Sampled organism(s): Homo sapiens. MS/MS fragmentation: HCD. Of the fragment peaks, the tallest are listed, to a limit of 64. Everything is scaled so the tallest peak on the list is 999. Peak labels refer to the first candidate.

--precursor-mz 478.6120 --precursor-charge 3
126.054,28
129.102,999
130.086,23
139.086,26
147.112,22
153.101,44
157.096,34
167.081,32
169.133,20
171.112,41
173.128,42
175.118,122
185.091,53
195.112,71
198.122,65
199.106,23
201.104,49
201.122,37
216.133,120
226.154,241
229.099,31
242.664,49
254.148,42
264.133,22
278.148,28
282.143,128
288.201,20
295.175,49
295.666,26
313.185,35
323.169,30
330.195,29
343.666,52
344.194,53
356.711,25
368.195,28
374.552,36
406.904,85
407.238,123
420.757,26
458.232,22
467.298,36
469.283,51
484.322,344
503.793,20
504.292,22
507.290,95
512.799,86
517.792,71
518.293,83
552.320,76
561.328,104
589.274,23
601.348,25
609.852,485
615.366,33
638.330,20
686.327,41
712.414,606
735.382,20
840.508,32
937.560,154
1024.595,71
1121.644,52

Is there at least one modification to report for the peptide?
No, none to report.

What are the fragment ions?
175.12 y1+ +R
288.20 y2+ +I
484.32 y4+ +PV
242.66 y4++
615.37 y5+ +M
712.41 y6+ +P
356.71 y6++
840.51 y7+ +K
420.76 y7++
937.56 y8+ +P
469.28 y8++
1024.60 y9+ +S
512.80 y9++
1121.64 y10+ +P
561.33 y10++
374.55 y10+++
609.85 y11++ +P
406.90 y11+++
216.13 b2+ +SK
313.19 b3+ +P
157.10 b3++
467.30 y4-NH3+
503.79 y9-H2O++
504.29 y9-NH3++
552.32 y10-H2O++
198.12 b2-H2O+
199.11 b2-NH3+
295.18 b3-H2O+
167.08 internal PS-H2O
185.09 internal PS
195.11 internal PP
201.10 internal PM-CO
226.15 internal KP
229.10 internal PM
264.13 internal PPS-H2O
282.14 internal PPS
507.29 internal PPSPK
638.33 internal PSPKPM
407.24 y11+++ isotope

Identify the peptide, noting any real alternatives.
SKPPSPKPMPVIR [secure, 99%]